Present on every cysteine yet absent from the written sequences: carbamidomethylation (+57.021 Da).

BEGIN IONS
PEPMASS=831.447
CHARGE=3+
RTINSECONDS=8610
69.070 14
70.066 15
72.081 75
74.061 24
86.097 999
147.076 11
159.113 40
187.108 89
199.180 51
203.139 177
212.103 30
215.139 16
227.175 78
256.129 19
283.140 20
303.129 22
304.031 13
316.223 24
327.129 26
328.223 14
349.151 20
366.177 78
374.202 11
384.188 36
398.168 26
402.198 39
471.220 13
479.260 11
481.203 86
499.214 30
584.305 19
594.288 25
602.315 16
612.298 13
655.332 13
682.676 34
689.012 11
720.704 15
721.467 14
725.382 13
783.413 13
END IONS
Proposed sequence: VSSGASIIEEIHSAAIDPNATLLIA (probable, 90%)
Elemental formula: C109H182N28O38
Theoretical neutral mass: 2491.3170 Da
Backbone bonds with an ion: 6 of 24
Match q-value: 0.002
Source protein: GST N-terminal domain-containing protein (CNAG_00139, J9VG04)
Location: 93-117
Taxon: Cryptococcus neoformans
Explained peaks: 70.066 P immonium, 72.081 V immonium, 74.061 T immonium, 86.097 L/I immonium, 159.113 a2, 187.108 b2, 199.180 internal-II-CO, 203.139 y2, 212.103 internal-PN, 215.139 internal-TL, 227.175 internal-II, 256.129 b3-H2O, 283.140 internal-PNA, 303.129 internal-SSGA, 316.223 y3, 327.129 internal-DPN, 328.223 internal-TLL, 374.202 a5, 384.188 b5-H2O, 398.168 internal-DPNA, 402.198 b5, 471.220 b6-H2O, 584.305 b7-H2O, 602.315 b7, 783.413 b16++

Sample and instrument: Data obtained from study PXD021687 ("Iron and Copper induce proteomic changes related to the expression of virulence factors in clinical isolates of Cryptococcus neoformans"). Sample: Cryptococcus neoformans VNI. Sample conditions: strain: clinical isolate 2807 (VNI); material: cytoplasmic protein extract of yeast cells; medium: minimal medium. The proteins underwent trypsin digestion. MS/MS acquired on Q Exactive HF.